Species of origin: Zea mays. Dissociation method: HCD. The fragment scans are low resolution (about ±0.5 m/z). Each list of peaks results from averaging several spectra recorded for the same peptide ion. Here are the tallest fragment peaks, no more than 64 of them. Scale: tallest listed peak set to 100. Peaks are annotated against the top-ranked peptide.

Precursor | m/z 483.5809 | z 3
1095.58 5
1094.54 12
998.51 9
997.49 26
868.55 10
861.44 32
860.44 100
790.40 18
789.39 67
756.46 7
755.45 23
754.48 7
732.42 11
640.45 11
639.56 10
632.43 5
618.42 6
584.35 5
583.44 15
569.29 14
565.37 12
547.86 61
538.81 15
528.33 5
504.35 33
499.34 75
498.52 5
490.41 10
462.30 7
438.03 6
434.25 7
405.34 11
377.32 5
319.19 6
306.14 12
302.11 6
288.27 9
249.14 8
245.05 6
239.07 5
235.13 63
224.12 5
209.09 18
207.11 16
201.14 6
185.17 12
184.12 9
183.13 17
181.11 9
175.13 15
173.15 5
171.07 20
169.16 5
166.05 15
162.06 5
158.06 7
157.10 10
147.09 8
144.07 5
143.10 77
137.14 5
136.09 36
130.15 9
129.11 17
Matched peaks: 136.09 is imm(Y) | 143.10 is a2 | 157.10 is y1-H2O | 171.07 is b2 | 175.13 is y1 | 302.11 is y3-NH3 | 319.19 is y3 | 434.25 is b5-H2O | 490.41 is y9-H2O(2+) | 499.34 is y9(2+) | 538.81 is y10-H2O(2+) | 547.86 is y10(2+) | 569.29 is y5 | 583.44 is y11(2+) | 732.42 is y6 | 789.39 is y7 | 790.40 is y7+i | 860.44 is y8 | 861.44 is y8+i | 997.49 is y9 | 998.51 is y9+i | 1094.54 is y10 | 1095.58 is y10+i
Best hit: AVIAPHAGYSYSGR
P(correct): 99%
Next best: none found
Formula: C65H97N19O19 | Theoretical neutral mass: 1447.7208 Da | Matched intensity: 59% | Backbone bonds with an ion: 10 of 13 | Residues the ladder does not order: A1-V2, S10-Y11, S12-G13